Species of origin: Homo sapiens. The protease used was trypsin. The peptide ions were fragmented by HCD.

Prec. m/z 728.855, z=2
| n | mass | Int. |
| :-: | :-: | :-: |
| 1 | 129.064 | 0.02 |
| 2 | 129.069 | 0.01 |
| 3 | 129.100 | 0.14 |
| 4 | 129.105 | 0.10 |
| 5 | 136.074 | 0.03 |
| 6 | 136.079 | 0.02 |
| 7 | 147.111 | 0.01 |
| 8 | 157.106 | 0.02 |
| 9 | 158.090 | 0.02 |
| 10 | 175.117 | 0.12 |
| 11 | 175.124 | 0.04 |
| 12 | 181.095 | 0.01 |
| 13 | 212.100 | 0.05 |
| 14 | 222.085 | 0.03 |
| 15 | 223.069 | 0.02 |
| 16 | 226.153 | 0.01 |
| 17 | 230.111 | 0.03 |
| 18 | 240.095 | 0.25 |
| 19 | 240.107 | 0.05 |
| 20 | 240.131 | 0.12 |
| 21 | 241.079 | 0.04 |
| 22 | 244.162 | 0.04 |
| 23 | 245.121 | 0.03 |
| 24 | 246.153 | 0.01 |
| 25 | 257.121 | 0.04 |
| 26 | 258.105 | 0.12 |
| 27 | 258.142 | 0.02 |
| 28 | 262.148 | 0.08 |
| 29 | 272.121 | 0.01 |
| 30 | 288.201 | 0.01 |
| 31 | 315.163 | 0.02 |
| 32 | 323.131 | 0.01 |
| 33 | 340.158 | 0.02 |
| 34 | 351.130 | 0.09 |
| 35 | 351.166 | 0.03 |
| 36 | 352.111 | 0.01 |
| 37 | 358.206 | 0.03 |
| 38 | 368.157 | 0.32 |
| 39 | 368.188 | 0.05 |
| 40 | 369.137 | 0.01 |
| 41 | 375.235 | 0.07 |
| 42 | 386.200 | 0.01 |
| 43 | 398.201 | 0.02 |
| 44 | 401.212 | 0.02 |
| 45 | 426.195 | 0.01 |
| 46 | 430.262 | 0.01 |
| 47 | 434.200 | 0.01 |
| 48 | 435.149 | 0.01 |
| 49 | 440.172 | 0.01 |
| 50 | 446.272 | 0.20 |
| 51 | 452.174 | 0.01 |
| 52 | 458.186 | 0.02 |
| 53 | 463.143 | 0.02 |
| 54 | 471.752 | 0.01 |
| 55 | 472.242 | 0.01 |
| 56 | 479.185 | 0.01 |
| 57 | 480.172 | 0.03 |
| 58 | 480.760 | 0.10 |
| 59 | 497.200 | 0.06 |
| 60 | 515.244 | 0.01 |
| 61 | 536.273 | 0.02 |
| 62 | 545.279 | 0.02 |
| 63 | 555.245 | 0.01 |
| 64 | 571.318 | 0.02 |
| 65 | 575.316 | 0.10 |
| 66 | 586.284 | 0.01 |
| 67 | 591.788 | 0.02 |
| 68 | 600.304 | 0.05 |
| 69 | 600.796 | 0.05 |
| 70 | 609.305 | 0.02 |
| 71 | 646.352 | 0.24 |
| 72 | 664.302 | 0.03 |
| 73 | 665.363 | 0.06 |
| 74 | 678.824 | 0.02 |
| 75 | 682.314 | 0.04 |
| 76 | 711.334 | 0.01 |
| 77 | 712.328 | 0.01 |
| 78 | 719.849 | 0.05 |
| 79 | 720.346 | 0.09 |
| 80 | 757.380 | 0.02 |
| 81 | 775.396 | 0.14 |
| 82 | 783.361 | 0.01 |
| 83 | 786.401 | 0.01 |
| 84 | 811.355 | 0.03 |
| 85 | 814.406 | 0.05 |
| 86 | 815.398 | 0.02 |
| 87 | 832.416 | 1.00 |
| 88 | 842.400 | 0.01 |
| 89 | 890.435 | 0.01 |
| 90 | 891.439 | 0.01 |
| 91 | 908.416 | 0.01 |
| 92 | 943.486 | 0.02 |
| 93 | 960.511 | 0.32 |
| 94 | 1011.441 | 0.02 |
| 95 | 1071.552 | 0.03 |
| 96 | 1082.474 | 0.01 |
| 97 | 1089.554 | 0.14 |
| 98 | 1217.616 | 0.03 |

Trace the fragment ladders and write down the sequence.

The precursor's neutral mass is 1455.695 Da, given m/z 728.855 and charge 2+.

y series read C-terminus first; origin at water plus a proton (19.018):
y1 175.117: +156.099 = R
y2 262.148: +87.031 = S
y3 375.235: +113.087 = L/I
y4 446.272: +71.037 = A
y5 575.316: +129.044 = E
y6 646.352: +71.036 = A
y7 775.396: +129.044 = E
y8 832.416: +57.020 = G
y9 960.511: +128.095 = K
y10 1089.554: +129.043 = E
y11 1217.616: +128.062 = Q
MH+ exceeds the last y ion by 239.09, corresponding to an unread stretch

b series, N-terminal end first, starting from the mass of a proton (1.007):
b 240.095: +239.088 = an unread stretch
b 368.157: +128.062 = Q
b 497.200: +129.043 = E
b 682.314: +185.114 = a gap that may be G + K (this step gives no order)
b 811.355: +129.041 = E
b 1011.441: +200.086 = a gap that may be A + E (this step gives no order)
b 1082.474: +71.033 = A
What is left from the last b ion to MH+ less water: 356.22 = an unread stretch

These steps get as far as <gap 239.088>QEKGEAEALSR, leaving the gaps open. Mass does not tell L from I, so L stands for either.

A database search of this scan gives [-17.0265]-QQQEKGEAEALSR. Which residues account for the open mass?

The gap of 239.088 is [-17.0265]-QQ, calculated 239.091.
Its calculated mass is 1455.695 Da, and the precursor gives 1455.695.

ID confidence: very high
What each peak is: 175.117 y(1) +R, 262.148 y(2) +S, 375.235 y(3) +L, 446.272 y(4) +A, 575.316 y(5) +E, 646.352 y(6) +A, 775.396 y(7) +E, 832.416 y(8) +G, 960.511 y(9) +K, 480.760 y(9) 2+, 1089.554 y(10) +E, 545.279 y(10) 2+, 1217.616 y(11) +Q, 609.305 y(11) 2+, 240.095 b(2) +[-17.0265]-QQ, 368.157 b(3) +Q, 497.200 b(4) +E, 682.314 b(6) +KG, 811.355 b(7) +E, 1011.441 b(9) +AE, 1082.474 b(10) +A, 158.090 y(1)-NH3, 245.121 y(2)-NH3, 358.206 y(3)-NH3, 315.163 y(6)-NH3 2+, 757.380 y(7)-H2O, 814.406 y(8)-H2O, 815.398 y(8)-NH3, 943.486 y(9)-NH3, 471.752 y(9)-H2O 2+, 472.242 y(9)-NH3 2+, 1071.552 y(10)-H2O, 536.273 y(10)-H2O 2+, 600.304 y(11)-H2O 2+, 600.796 y(11)-NH3 2+, 222.085 b(2)-H2O, 223.069 b(2)-NH3, 351.130 b(3)-NH3, 479.185 b(4)-H2O, 480.172 b(4)-NH3, 664.302 b(6)-H2O, 212.100 a(2), 340.158 a(3), 783.361 a(7), 719.849 prec-H2O 2+, 720.346 prec-NH3 2+